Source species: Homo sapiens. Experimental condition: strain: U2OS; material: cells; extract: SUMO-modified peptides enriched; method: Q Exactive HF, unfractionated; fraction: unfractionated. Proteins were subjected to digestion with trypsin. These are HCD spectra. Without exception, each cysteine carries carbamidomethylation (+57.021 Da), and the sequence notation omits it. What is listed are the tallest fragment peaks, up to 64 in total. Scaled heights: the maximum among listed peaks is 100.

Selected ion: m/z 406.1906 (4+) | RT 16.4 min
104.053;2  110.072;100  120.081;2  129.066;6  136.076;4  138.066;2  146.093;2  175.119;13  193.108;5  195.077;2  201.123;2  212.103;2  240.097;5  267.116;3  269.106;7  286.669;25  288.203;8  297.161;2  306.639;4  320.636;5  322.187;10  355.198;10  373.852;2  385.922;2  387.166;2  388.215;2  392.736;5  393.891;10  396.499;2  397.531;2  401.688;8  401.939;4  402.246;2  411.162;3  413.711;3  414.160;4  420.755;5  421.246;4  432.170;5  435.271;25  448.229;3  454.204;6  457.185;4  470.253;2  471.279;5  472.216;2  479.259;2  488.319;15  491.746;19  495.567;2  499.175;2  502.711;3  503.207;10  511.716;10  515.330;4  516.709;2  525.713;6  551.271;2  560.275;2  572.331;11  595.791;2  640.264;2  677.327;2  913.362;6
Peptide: HMYAHSGEHHLFR (0.99)
Modifications: none
Elemental formula: C72H100N24O18S
Monoisotopic mass: 1620.7368 Da
Precursor mass error: -2.2 ppm
Protein: Zinc finger protein 319 (ZNF319, Q9P2F9)
Residues: 276-288
Taxon: Homo sapiens
Annotation: immonium H = 110.072 | y4^2+ = 286.669 | y3 = 435.271 | y8^2+ = 491.746 | y1 = 175.119 | y4 = 572.331 | b4 = 503.207 | y5^2+ = 355.198 | y2 = 322.187 | precursor-H2O^4+ = 401.688 | b2 = 269.106 | b9^2+ = 525.713 | b8 = 913.362 | b5^2+ = 320.636 | b3 = 432.170 | b8^2+ = 457.185 | b3-H2O = 414.160 | precursor-NH3^4+ = 401.939 | immonium Y = 136.076 | y7^2+ = 448.229 | internal HSGE = 411.162 | y9^2+ = 560.275 | y10^2+ = 595.791 | y9^3+ = 373.852 | immonium F = 120.081 | immonium M = 104.053 | b10^3+ = 396.499 | b9-H2O^2+ = 516.709 | y11^2+ = 677.327 | y10^3+ = 397.531 | y9-H2O^2+ = 551.271 | b5 = 640.264 | y12^3+ = 495.567